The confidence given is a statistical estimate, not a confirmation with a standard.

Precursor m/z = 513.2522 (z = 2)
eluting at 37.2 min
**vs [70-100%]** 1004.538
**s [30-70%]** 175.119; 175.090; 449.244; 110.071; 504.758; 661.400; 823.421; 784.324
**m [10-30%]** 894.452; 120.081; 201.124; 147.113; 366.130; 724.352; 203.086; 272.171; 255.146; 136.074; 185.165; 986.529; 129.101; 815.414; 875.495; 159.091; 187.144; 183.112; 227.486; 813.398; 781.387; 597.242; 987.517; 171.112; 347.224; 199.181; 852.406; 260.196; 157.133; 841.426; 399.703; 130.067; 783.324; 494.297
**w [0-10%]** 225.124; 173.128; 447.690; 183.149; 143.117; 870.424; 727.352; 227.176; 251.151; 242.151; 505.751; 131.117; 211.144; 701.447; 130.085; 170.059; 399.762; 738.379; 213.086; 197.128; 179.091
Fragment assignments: y1 (147.113), y2 (260.196), y3 (347.224), y4 (494.297), y6 (724.352), y7 (823.421), y8 (894.452), b2 (203.086), y1-H2O (129.101), y1-NH3 (130.085), a2 (175.090), immonium F (120.081)
Putative peptide: MAVDDFSLK
ID confidence: very high, 99%
Formula: C45H72N10O15S
Backbone bonds with an ion: 7 of 8
Protein: Keratin 23 (KRT23, F1MI65)
Protein's organism: Bos taurus
Precursor neutral mass: 1024.490 Da

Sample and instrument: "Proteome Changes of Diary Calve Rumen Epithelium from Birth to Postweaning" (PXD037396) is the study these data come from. Source organism: Bos taurus. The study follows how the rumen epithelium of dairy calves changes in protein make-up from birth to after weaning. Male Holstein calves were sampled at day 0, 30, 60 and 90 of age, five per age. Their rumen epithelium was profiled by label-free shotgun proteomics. Sample details: strain: Holstein; material: rumen epithelium. Proteins were cut into peptides with trypsin. Note that the data were acquired on Q Exactive HF with HCD fragmentation.